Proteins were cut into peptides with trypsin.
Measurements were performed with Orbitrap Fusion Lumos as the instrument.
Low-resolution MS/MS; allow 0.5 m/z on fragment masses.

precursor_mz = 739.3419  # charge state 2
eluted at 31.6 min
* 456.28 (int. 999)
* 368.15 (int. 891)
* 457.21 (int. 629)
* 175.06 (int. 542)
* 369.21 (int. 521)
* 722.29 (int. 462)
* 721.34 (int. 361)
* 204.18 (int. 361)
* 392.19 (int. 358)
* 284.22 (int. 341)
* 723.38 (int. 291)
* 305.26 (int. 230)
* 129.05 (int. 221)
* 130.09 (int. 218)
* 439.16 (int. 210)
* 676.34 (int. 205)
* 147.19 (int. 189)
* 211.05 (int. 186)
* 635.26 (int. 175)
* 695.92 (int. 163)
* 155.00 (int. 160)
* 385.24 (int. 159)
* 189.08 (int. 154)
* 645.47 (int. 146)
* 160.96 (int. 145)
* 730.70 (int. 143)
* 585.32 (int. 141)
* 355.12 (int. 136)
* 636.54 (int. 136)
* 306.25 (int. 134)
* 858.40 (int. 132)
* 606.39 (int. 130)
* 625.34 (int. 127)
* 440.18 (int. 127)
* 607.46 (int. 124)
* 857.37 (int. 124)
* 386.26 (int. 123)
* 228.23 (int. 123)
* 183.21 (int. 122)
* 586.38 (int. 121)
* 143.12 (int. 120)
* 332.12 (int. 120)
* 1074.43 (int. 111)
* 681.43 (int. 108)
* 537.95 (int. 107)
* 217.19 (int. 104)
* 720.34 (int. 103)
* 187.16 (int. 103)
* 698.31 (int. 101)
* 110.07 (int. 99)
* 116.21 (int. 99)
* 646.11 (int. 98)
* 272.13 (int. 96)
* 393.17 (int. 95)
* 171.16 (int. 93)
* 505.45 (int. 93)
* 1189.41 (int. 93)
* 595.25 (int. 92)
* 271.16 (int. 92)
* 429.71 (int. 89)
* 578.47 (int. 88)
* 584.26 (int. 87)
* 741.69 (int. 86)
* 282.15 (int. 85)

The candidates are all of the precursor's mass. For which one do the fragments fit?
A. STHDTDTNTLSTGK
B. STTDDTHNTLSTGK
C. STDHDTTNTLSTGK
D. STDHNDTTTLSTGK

Option B: STTDDTHNTLSTGK. The b and y ions that match come to 10 for A, 13 for B, 10 for C and 10 for D.

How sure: 0.99
Peaks accounted for:
- H immonium, 110.07
- y1-H2O, 129.05
- y1, 147.19
- b2-H2O, 171.16
- y2-NH3, 187.16
- b2, 189.08
- y2, 204.18
- b3-H2O, 272.13
- y3, 305.26
- y4, 392.19
- y4 isotope, 393.17
- y5, 505.45
- y6, 606.39
- y12^2+, 645.47
- y13^2+, 695.92
- y7, 720.34
- y8, 857.37